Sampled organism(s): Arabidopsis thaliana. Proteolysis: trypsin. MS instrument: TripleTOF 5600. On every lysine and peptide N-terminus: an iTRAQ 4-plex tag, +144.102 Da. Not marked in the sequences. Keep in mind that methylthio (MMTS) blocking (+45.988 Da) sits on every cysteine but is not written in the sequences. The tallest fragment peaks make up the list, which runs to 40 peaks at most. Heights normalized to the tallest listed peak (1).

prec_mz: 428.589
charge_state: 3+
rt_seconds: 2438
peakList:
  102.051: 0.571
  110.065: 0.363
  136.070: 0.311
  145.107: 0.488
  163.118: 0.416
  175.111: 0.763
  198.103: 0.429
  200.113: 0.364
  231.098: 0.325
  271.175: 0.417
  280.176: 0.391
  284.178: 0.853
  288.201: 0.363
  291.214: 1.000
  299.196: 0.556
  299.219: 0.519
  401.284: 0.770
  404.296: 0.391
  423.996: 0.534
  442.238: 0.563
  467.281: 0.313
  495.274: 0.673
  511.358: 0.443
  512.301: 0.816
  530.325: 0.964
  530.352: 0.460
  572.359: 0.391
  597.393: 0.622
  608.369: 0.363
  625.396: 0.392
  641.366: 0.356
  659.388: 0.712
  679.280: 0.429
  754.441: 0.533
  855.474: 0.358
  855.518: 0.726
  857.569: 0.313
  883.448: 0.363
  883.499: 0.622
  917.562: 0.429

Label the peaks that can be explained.
y2 288.20, y3 401.28, y4 530.33, b3 512.30, b4 625.40, b5 754.44, b6(2+) 442.24, y2-NH3 271.18, y5-H2O 641.37, b3-NH3 495.27, b4-NH3 608.37, a4 597.39, intact tag 145.11

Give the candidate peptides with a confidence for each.
RPNLEEILR
Probability correct: 98%

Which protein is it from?
Uncharacterized TPR repeat-containing protein At2g32450 (At2g32450, Q8S8L9), residues 573 to 581 (shared; other genes: 1).

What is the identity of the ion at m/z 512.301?
At m/z 512.301: b3, corresponding to the first 3 residues (RPN), charge 1+.

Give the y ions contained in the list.
y2, y3 and y4.

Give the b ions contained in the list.
b3, b4, b5 and b6.